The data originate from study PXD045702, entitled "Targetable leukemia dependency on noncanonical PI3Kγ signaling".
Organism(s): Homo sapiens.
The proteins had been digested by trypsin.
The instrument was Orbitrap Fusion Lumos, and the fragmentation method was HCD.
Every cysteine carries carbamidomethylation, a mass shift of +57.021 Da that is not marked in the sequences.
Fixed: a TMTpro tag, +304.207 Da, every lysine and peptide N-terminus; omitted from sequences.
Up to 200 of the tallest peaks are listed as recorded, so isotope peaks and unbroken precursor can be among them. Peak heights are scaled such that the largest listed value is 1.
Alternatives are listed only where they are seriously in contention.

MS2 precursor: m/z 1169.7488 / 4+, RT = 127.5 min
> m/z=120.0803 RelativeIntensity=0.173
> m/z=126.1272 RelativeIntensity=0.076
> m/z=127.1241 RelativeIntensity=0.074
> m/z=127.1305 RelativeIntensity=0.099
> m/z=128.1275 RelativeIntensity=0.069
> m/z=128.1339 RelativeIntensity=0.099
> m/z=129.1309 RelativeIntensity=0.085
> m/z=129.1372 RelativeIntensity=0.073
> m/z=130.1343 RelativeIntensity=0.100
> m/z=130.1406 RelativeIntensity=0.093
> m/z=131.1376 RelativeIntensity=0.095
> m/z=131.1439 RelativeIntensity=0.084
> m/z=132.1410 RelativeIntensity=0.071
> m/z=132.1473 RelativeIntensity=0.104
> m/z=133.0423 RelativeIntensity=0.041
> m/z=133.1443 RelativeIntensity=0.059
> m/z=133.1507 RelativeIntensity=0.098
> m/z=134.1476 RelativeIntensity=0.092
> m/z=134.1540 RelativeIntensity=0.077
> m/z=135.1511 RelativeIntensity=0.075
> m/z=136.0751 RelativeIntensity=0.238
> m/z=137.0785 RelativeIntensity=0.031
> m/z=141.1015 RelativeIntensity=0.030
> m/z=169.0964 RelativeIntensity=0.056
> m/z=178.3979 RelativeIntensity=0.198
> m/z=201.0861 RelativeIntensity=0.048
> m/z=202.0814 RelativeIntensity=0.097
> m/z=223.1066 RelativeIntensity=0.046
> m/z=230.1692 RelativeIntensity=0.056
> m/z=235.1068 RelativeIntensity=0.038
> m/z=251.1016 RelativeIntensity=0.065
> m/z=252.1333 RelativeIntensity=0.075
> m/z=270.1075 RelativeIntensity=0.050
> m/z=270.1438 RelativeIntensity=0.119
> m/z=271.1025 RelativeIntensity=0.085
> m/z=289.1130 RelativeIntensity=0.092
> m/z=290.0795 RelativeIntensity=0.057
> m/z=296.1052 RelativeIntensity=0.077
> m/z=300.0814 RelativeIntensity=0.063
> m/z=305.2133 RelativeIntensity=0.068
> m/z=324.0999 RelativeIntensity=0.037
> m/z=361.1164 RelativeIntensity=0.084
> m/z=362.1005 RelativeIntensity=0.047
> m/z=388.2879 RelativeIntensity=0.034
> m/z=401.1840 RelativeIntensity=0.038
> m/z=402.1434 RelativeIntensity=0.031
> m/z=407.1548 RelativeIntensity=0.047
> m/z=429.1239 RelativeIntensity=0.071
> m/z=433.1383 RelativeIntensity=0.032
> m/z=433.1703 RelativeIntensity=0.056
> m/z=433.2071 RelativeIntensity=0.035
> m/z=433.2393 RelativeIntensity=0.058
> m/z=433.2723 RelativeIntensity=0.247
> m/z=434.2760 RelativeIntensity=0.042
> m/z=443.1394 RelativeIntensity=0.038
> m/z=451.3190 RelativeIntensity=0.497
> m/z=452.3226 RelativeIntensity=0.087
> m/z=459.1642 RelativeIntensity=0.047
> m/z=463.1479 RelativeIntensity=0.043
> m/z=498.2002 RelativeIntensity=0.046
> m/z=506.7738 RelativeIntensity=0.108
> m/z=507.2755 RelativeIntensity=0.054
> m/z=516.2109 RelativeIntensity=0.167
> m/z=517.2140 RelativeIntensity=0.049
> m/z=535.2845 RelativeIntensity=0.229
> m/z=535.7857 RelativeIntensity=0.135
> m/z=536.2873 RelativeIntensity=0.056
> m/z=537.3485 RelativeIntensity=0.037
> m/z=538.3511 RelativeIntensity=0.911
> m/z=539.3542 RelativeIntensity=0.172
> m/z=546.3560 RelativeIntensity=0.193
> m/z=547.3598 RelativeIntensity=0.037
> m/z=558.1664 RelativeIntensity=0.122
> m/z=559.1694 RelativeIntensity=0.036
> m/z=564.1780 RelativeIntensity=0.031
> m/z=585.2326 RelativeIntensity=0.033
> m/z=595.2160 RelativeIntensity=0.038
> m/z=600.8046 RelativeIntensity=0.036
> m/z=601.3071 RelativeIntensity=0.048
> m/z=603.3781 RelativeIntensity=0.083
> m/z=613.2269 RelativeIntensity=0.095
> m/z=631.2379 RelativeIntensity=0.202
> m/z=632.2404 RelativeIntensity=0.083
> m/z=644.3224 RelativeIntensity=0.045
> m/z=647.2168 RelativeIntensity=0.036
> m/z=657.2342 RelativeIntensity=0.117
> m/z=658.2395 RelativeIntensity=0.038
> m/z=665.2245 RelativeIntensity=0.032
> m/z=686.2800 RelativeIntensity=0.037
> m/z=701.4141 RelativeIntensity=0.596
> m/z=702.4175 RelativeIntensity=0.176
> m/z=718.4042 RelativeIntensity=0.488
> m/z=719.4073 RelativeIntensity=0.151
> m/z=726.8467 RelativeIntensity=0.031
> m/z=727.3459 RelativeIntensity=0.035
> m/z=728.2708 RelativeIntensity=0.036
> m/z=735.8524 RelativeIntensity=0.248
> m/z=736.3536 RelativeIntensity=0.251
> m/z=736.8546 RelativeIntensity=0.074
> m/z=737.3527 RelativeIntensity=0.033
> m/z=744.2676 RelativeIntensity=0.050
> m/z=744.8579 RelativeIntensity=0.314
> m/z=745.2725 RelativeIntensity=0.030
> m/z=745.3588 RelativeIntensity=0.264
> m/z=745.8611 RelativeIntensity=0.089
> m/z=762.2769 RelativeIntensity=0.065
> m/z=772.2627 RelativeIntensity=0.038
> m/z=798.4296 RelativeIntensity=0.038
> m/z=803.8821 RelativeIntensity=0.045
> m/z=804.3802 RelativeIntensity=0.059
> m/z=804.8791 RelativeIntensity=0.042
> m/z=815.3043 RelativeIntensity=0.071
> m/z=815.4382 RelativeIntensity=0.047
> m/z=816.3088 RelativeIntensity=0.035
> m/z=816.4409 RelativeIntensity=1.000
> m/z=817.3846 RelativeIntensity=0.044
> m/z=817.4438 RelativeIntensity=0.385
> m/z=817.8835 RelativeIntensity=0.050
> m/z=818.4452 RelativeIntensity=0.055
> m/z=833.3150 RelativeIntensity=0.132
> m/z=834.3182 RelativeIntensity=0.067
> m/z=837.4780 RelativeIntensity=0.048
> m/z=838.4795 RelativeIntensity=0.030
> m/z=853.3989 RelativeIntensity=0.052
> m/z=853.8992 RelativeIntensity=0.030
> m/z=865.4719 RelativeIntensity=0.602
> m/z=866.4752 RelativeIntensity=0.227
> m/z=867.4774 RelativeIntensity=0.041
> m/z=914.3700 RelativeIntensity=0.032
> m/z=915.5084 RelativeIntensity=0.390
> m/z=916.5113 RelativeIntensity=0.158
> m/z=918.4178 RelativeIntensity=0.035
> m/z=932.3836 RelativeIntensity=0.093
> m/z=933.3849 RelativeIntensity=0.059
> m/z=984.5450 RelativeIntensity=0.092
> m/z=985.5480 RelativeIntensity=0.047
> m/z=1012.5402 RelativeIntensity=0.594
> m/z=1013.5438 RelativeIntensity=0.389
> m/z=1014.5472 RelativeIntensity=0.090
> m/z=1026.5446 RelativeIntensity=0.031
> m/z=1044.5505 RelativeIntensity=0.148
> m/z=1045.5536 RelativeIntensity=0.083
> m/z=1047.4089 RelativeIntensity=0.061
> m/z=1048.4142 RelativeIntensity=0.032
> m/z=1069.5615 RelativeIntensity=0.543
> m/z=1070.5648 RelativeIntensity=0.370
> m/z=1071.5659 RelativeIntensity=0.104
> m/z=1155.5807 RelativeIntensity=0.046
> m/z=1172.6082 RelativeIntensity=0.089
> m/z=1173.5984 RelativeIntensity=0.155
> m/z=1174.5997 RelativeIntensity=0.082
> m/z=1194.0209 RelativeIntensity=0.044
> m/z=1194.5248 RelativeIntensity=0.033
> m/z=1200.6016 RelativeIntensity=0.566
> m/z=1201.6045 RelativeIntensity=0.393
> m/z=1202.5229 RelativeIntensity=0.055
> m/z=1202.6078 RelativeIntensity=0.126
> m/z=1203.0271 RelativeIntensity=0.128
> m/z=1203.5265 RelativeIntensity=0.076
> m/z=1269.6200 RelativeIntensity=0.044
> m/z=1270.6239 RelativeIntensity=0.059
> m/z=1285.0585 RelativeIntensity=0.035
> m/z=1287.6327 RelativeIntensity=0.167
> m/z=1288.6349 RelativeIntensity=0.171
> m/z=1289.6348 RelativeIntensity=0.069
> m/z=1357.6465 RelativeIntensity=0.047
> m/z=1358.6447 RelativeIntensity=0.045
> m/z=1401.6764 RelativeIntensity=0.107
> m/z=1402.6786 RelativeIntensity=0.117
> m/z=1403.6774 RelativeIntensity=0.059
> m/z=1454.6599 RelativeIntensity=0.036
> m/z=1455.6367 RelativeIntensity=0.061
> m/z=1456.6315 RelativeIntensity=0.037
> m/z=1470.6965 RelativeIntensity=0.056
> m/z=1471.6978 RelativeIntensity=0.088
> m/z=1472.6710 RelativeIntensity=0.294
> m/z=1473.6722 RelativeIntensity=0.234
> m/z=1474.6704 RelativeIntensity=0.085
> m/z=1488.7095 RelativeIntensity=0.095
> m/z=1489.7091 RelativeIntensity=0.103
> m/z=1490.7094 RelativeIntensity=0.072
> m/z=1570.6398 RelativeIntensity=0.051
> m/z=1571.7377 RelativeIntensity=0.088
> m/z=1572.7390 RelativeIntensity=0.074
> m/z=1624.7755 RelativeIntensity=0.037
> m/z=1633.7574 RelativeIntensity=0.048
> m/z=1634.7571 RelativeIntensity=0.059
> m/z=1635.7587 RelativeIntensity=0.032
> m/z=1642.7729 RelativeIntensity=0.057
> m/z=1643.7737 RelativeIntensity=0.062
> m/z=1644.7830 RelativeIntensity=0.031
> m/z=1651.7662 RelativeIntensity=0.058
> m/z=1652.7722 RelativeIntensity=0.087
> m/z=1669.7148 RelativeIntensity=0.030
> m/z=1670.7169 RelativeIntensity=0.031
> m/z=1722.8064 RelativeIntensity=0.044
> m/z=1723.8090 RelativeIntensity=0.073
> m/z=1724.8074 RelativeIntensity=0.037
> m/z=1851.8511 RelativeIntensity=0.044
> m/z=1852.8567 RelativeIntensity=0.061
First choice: QLGDFFGMSNSYAECYPATMDDMAVDS(+79.97)DEEVDYSK
Confidence in the match: confident
PTMs: phosphorylation on S27
Elemental formula: C185[13C]14H294N41[15N]4O74PS4
Error: +1.4 ppm
Explained intensity: 78%
Bond coverage: 23 of 34
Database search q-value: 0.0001
Order not fixed by the main ion series: C15-A24, D26-D28
Annotation: imm. F = 120.0803 | reporter ion = 126.1272 | reporter ion = 127.1241 | reporter ion = 127.1305 | reporter ion = 128.1275 | reporter ion = 128.1339 | reporter ion = 129.1309 | reporter ion = 129.1372 | reporter ion = 130.1343 | reporter ion = 130.1406 | reporter ion = 131.1376 | reporter ion = 131.1439 | reporter ion = 132.1410 | reporter ion = 132.1473 | imm. C(cam) = 133.0423 | reporter ion = 133.1443 | reporter ion = 133.1507 | reporter ion = 134.1476 | reporter ion = 134.1540 | reporter ion = 135.1511 | imm. Y = 136.0751 | imm. Y M+1 = 137.0785 | internal-PA-CO = 141.1015 | internal-PA = 169.0964 | internal-AE = 201.0861 | internal-SN = 202.0814 | internal-SY-CO = 223.1066 | internal-YA = 235.1068 | internal-SY = 251.1016 | internal-PAT-H2O = 252.1333 | internal-PAT = 270.1438 | internal-SNS-H2O = 271.1025 | internal-SNS = 289.1130 | internal-EC = 290.0795 | internal-CY-CO = 296.1052 | intact tag = 305.2133 | internal-CY = 324.0999 | internal-AEC = 361.1164 | internal-MDD = 362.1005 | internal-PATM = 401.1840 | internal-DDMA = 433.1383 | internal-LGDF = 433.2071 | b1 = 433.2723 | b1 M+1 = 434.2760 | y1 = 451.3190 | y1 M+1 = 452.3226 | internal-TMDD = 463.1479 | internal-PATMD = 516.2109 | internal-PATMD M+1 = 517.2140 | y2 = 538.3511 | y2 M+1 = 539.3542 | b2 = 546.3560 | b2 M+1 = 547.3598 | b3 = 603.3781 | internal-PATMDD = 631.2379 | internal-PATMDD M+1 = 632.2404 | y3 = 701.4141 | y3 M+1 = 702.4175 | b4 = 718.4042 | b4 M+1 = 719.4073 | y4-H2O = 798.4296 | y4 = 816.4409 | y4 M+1 = 817.4438 | y4 M+2 = 818.4452 | a5 = 837.4780 | a5 M+1 = 838.4795 | b5 = 865.4719 | b5 M+1 = 866.4752 | b5 M+2 = 867.4774 | y5 = 915.5084 | y5 M+1 = 916.5113 | a6 = 984.5450 | a6 M+1 = 985.5480 | b6 = 1012.5402 | b6 M+1 = 1013.5438 | b6 M+2 = 1014.5472 | y6-H2O = 1026.5446 | y6 = 1044.5505 | y6 M+1 = 1045.5536 | b7 = 1069.5615 | b7 M+1 = 1070.5648 | b7 M+2 = 1071.5659 | y7-H2O = 1155.5807 | a8 = 1172.6082 | y7 = 1173.5984 | y7 M+1 = 1174.5997 | b8 = 1200.6016 | b8 M+1 = 1201.6045 | y19-H3PO4^2+ = 1202.5229 | b8 M+2 = 1202.6078 | y19-H3PO4^2+ M+1 = 1203.0271 | y19-H3PO4^2+ M+2 = 1203.5265 | b9-H2O = 1269.6200 | b9-H2O M+1 = 1270.6239 | b9 = 1287.6327 | b9 M+1 = 1288.6349 | b9 M+2 = 1289.6348 | y9-H3PO4 = 1357.6465 | y9-H3PO4 M+1 = 1358.6447 | b10 = 1401.6764 | b10 M+1 = 1402.6786 | b10 M+2 = 1403.6774 | b11-H2O = 1470.6965 | b11-H2O M+1 = 1471.6978 | y10-H3PO4 = 1472.6710 | y10-H3PO4 M+1 = 1473.6722 | y10-H3PO4 M+2 = 1474.6704 | b11 = 1488.7095 | b11 M+1 = 1489.7091 | b11 M+2 = 1490.7094 | y10 = 1570.6398 | y11-H3PO4 = 1571.7377 | y11-H3PO4 M+1 = 1572.7390 | b12-H2O = 1633.7574 | b12-NH3 = 1634.7571 | b12-NH3 M+1 = 1635.7587 | y12-H3PO4 = 1642.7729 | y12-H3PO4 M+1 = 1643.7737 | y12-H3PO4 M+2 = 1644.7830 | b12 = 1651.7662 | b12 M+1 = 1652.7722 | y11 = 1669.7148 | y11 M+1 = 1670.7169 | b13 = 1722.8064 | b13 M+1 = 1723.8090 | b13 M+2 = 1724.8074 | b14 = 1851.8511 | b14 M+1 = 1852.8567